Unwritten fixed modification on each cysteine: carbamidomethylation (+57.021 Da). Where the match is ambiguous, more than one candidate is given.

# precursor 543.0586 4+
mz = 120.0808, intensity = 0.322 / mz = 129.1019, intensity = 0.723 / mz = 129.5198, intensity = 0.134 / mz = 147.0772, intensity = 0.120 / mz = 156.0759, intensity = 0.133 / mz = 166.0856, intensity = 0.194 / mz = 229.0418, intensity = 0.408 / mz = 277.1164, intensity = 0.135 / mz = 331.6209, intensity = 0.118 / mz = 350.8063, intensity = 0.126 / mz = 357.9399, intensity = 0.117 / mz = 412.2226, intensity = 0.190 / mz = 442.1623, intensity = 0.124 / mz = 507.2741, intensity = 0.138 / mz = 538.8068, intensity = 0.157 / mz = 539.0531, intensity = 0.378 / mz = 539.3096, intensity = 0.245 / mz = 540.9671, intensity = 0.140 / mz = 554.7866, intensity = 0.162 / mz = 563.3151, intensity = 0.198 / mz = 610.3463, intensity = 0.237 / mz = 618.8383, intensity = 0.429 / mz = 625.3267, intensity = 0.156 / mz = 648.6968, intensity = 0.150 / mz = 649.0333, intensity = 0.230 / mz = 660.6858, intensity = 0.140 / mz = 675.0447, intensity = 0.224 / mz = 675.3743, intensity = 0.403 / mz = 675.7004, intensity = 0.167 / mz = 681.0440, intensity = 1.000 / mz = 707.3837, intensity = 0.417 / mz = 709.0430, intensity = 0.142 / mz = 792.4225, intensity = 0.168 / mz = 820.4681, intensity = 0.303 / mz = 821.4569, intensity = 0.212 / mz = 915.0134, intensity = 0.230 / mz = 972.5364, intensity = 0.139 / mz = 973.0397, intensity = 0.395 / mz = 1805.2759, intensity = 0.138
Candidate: KPDGVQRGLVGEIIKRFEQ
Match probability: 0.90
Not ruled out: none found
Modified residues: none
Mass error: -0.6 ppm
Intensity explained: 53%
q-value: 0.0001
Residues the ladder does not order: G4-Q6, R7-E12, K15-E18
Peak labels:
  120.08 Imm-F
  147.08 y1
  277.12 int(FE)
  538.81 precursor-NH3(4+)
  539.05 precursor-NH3(4+) M+1
  610.35 y16(3+)
  618.84 b12(2+)
  625.33 b6
  648.70 y17(3+)
  649.03 y17(3+) M+1
  675.04 b18(3+)
  675.37 b13(2+)
  681.04 y18(3+)
  707.38 y5
  820.47 y6
  915.01 y16(2+)
  972.54 y17(2+)

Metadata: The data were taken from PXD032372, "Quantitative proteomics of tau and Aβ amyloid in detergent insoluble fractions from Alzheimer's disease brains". Sample from Homo sapiens. The sample: material: frontal cortex; clinical group: Alzheimer's disease. The digestion used Lys-N. Fragmentation was carried out by HCD, with Orbitrap Eclipse as the instrument.